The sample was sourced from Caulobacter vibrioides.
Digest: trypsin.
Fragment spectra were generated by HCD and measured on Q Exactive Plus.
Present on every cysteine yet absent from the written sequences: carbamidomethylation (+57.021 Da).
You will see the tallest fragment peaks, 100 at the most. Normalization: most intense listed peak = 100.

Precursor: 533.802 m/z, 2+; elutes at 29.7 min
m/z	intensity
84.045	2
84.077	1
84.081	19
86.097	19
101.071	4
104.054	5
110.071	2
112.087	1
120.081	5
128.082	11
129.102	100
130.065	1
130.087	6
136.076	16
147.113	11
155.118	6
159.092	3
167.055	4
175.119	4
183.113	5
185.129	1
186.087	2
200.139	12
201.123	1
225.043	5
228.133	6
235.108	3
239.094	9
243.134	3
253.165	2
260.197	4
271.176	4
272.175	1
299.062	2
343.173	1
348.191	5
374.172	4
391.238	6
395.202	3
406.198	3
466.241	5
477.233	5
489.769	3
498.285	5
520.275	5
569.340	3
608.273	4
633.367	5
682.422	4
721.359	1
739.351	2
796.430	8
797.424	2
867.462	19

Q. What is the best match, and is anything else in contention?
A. AKAYLEMLK
Match probability: 99%

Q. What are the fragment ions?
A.
- 84.045: imm(E-H2O)
- 84.081: imm(K-NH3)
- 86.097: imm(L/I)
- 104.054: imm(M)
- 129.102: y1-H2O
- 130.087: y1-NH3
- 136.076: imm(Y)
- 147.113: y1
- 183.113: b2-NH3
- 200.139: b2
- 253.165: b3-H2O
- 260.197: y2
- 271.176: b3
- 348.191: AYL internal
- 374.172: LEM internal
- 391.238: y3
- 395.202: b7-H2O++
- 406.198: YLE internal
- 477.233: AYLE internal
- 489.769: y8-NH3++
- 498.285: y8++
- 520.275: y4
- 633.367: y5
- 796.430: y6
- 867.462: y7